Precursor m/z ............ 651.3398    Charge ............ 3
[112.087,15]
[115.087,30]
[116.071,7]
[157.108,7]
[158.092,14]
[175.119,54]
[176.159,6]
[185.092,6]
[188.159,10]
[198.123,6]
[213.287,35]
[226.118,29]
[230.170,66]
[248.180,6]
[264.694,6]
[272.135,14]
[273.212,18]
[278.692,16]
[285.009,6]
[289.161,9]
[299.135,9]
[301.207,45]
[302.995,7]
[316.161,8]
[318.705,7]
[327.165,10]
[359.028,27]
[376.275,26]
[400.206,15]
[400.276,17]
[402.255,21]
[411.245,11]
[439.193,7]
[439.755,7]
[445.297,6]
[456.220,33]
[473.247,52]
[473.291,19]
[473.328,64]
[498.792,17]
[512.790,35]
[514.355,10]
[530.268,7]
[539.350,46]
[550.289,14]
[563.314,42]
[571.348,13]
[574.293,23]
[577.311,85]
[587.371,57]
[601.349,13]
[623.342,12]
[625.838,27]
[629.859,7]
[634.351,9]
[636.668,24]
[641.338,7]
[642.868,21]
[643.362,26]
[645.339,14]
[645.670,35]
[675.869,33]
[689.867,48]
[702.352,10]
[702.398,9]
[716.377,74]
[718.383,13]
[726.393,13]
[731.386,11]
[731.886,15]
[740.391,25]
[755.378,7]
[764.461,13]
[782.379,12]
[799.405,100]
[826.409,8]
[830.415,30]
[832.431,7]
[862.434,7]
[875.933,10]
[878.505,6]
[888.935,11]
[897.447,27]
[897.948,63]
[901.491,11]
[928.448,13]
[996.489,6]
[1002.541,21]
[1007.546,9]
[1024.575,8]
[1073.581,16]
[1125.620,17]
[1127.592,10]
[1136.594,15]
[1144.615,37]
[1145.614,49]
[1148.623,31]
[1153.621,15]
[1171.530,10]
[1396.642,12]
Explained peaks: imm. R-NH3 = 112.09, y1-H2O+ = 157.11, y1-NH3+ = 158.09, y1+ = 175.12, int. PS = 185.09, int. PQ-CO = 198.12, int. PQ = 226.12, whole tag = 230.17, y2-NH3+ = 272.14, a1+ = 273.21, b3++ = 278.69, y2+ = 289.16, int. PSN = 299.14, b1+ = 301.21, b4-NH3++ = 318.71, int. PQT = 327.17, y7++ = 400.21, b2+ = 400.28, b6-NH3++ = 411.25, b7-NH3++ = 439.76, y4-NH3+ = 456.22, y4+ = 473.25, b8++ = 512.79, b3-NH3+ = 539.35, y5+ = 574.29, b9++ = 577.31, b10++ = 625.84, prec-H2O+++ = 645.34, prec-NH3+++ = 645.67, b11++ = 689.87, y6+ = 702.35, b12-H2O++ = 731.39, b12-H2O++ isotope = 731.89, b12++ = 740.39, b5-NH3+ = 764.46, y7-NH3+ = 782.38, y7+ = 799.41, y15++ = 826.41, b14++ = 832.43, b7-NH3+ = 878.51, y8+ = 928.45, b8-NH3+ = 1007.55, b8+ = 1024.58, a9+ = 1125.62, b9-NH3+ = 1136.59, b9+ = 1153.62, y11+ = 1171.53, y13+ = 1396.64
Possible identities:
1) (tmt)-AVRPQGGEEPQTPSNR - confident, 99%
Modifications: a TMT 6/10/11-plex tag on the N-terminus
Elemental formula: C78[13C]4H135N26[15N]O28
Intensity explained: 51%
Order not fixed by the main ion series: P4-Q5, G6-E8, P13-S14
Looks chimeric with: (tmt)-ATAQDNPK(tmt) (2+, m/z 651.87): y1+ = 376.28, b2+ = 402.26, b3+ = 473.29, y2+ = 473.33, y3+ = 587.37, b4+ = 601.35, y4+ = 702.40, b5+ = 716.38, b6+ = 830.42, y6+ = 901.49, y7+ = 1002.54

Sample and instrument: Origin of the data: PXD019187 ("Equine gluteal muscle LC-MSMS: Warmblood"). The specimen is from Equus caballus. Sample conditions: strain: Warmblood; material: gluteus medius muscle; mixed groups: myofibrillar myopathy and control horses in one TMT10 set; extract: RIPA buffer protein extract, tryptic peptides. Protease for the digest: trypsin. The peptides were measured on Q Exactive HF.